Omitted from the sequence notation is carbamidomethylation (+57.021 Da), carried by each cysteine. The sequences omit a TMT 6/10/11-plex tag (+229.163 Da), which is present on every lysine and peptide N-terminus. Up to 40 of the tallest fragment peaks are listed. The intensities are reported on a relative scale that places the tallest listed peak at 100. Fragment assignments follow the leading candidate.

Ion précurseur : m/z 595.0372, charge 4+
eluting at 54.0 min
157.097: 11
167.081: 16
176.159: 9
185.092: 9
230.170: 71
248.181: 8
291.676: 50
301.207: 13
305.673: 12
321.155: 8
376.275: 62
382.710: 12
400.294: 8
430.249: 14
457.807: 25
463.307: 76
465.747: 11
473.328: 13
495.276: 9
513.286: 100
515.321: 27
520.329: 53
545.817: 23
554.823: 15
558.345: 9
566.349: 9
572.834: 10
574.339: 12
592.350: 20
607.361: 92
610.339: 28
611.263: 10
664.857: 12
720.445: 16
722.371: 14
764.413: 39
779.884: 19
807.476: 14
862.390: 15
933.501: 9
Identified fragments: 376.28 y_1 +K, 463.31 y_2 +S, 592.35 y_3 +E, 400.29 b_3++ +VKL, 457.81 b_4++ +D, 515.32 b_5++ +D, 572.83 b_6++ +D, 574.34 y_3-H2O, 664.86 b_8-H3PO4++, 722.37 b_9-H3PO4++, 779.88 b_10-H3PO4++, 230.17 whole tag
Top hit: VKLDDDS[Phospho]DDDEESK
Estimated probability: 0.99
Modified residues: phosphorylation on S7
Chemical formula: C87[13C]12H161N19[15N]3O42P
Calculated mass: 2376.1190 Da
Mass error: +0.3 ppm
Protein: Splicing factor, suppressor of white-apricot homolog (SFSWAP, Q12872)
Measured neutral mass: 2376.120 Da
Residues the ladder does not order: V1-L3, S7-E11

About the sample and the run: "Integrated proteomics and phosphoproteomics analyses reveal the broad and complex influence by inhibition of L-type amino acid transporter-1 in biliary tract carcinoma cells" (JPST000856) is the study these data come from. The sample material stems from Homo sapiens. Sample details: strain: KKU-213; material: biliary tract cancer cells; extract: IMAC phosphopeptide enrichment. Digest: trypsin. Acquisition instrument: Q Exactive.